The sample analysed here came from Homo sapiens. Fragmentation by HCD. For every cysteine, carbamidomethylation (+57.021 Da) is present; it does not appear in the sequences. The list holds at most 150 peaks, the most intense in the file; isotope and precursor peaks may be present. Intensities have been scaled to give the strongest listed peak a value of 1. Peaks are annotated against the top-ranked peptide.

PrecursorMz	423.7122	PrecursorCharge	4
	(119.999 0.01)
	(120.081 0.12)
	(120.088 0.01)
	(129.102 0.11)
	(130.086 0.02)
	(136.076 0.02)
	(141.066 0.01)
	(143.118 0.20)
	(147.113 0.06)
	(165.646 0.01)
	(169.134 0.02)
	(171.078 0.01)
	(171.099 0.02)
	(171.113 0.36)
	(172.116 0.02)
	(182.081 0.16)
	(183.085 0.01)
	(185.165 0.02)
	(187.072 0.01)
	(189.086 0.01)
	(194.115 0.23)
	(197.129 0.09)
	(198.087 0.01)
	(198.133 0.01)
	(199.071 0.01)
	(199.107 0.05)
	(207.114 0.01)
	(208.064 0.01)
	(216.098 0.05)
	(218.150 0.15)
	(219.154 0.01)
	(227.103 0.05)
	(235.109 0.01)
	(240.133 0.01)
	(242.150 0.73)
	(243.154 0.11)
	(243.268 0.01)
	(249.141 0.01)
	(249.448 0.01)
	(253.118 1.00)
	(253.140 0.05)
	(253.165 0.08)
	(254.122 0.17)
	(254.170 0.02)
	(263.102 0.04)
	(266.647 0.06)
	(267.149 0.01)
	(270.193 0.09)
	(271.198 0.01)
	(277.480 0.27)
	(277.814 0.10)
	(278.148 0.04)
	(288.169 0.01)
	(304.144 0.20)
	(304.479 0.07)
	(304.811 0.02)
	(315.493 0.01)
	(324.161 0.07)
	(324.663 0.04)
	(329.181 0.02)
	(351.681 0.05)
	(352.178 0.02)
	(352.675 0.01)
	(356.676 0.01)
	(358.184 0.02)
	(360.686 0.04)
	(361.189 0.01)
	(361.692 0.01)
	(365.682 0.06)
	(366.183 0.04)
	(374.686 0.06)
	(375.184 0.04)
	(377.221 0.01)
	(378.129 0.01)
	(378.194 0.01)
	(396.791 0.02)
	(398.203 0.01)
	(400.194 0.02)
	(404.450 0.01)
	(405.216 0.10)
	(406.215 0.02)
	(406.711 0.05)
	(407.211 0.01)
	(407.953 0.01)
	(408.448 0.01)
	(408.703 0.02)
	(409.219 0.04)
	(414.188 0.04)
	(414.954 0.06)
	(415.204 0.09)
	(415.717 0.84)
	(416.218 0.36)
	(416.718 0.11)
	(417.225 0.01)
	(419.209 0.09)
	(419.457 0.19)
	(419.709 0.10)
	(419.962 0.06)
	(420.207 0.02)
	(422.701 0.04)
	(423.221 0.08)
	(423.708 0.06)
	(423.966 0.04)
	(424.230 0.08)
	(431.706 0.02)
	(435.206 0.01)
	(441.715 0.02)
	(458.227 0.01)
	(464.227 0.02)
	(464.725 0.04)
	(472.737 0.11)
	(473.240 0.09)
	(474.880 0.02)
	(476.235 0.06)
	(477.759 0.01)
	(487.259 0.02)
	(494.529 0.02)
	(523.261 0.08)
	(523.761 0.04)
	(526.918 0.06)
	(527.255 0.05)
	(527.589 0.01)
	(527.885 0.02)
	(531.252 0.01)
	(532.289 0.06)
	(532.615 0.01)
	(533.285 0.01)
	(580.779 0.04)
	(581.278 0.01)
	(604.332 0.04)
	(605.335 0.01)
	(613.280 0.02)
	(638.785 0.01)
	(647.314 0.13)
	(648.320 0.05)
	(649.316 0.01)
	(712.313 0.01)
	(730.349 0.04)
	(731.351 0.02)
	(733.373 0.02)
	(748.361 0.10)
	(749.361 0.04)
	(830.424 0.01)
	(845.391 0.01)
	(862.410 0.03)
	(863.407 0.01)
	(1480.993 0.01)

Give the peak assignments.
147.11 [y1 +K], 218.15 [y2 +A], 476.24 [y4 +EE], 604.33 [y5 +K], 733.37 [y6 +E], 830.42 [y7 +P], 415.72 [y7²⁺], 277.48 [y7³⁺], 472.74 [y8²⁺ +N], 315.49 [y8³⁺], 523.26 [y9²⁺ +T], 580.78 [y10²⁺ +D], 474.88 [y12³⁺ +FD], 526.92 [y13³⁺ +R], 270.19 [b2 +LR], 532.29 [b4 +FD], 266.65 [b4²⁺], 647.31 [b5 +D], 324.16 [b5²⁺], 748.36 [b6 +T], 374.69 [b6²⁺], 862.41 [b7 +N], 431.71 [b7²⁺], 129.10 [y1-H2O], 130.09 [y1-NH3], 329.18 [y3-H2O], 458.23 [y4-H2O], 358.18 [y6-H2O²⁺], 406.71 [y7-H2O²⁺], 464.23 [y8-NH3²⁺], 253.17 [b2-NH3], 730.35 [b6-H2O], 365.68 [b6-H2O²⁺], 419.21 [precursor-H2O⁴⁺], 419.46 [precursor-NH3⁴⁺], 423.71 [precursor⁴⁺], 198.09 [internal TN-H2O], 199.11 [internal PE-CO], 216.10 [internal TN], 227.10 [internal PE], 235.11 [internal FD-CO], 263.10 [internal FD], 378.13 [internal FDD], 613.28 [internal PEKEE], 120.08 [immonium F], 219.15 [y2 iso1], 254.17 [b2-NH3 iso1], 267.15 [b4²⁺ iso1], 271.20 [b2 iso1], 277.81 [y7³⁺ iso1], 278.15 [y7³⁺ iso2], 324.66 [b5²⁺ iso1], 366.18 [b6-H2O²⁺ iso1], 375.18 [b6²⁺ iso1], 407.21 [y7-H2O²⁺ iso1], 416.22 [y7²⁺ iso1], 416.72 [y7²⁺ iso2], 419.71 [precursor-NH3⁴⁺ iso1], 419.96 [precursor-NH3⁴⁺ iso2], 473.24 [y8²⁺ iso1], 523.76 [y9²⁺ iso1], 527.26 [y13³⁺ iso1], 527.59 [y13³⁺ iso2], 581.28 [y10²⁺ iso1], 605.34 [y5 iso1], 648.32 [b5 iso1], 731.35 [b6-H2O iso1], 749.36 [b6 iso1], 863.41 [b7 iso1]

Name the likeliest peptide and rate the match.
LRFDDTNPEKEEAK
Est. probability: 99%

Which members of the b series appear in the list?
b2, b4, b5, b6 and b7.